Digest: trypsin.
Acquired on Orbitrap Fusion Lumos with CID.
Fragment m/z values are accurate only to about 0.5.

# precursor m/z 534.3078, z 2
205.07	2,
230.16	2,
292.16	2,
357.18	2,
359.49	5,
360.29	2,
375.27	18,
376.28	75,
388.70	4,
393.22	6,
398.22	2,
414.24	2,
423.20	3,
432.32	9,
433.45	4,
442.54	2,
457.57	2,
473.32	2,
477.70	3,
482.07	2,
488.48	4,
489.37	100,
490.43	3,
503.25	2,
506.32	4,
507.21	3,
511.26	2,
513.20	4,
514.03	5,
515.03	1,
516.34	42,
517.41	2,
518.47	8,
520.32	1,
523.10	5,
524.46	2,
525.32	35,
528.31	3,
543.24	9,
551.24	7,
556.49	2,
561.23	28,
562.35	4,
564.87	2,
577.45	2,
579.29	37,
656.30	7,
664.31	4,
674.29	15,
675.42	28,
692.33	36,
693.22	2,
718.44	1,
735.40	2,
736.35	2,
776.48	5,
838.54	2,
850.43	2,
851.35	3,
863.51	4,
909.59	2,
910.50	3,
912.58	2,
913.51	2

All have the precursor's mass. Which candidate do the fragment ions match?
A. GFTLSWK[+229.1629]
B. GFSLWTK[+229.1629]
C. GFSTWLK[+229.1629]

Best fit: C
Matched b and y fragment ions: 7 for A, 9 for B and 12 for C.

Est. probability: 0.98
Peak identities:
b4-H2O	375.27
y1	376.28
b4	393.22
y5++	432.32
y2	489.37
y2 M+1	490.43
precursor-H2O++	525.32
a5	551.24
b5-H2O	561.23
b5-H2O M+1	562.35
b5	579.29
a6	664.31
b6-H2O	674.29
y3	675.42
b6	692.33
b6 M+1	693.22
y4	776.48
y5	863.51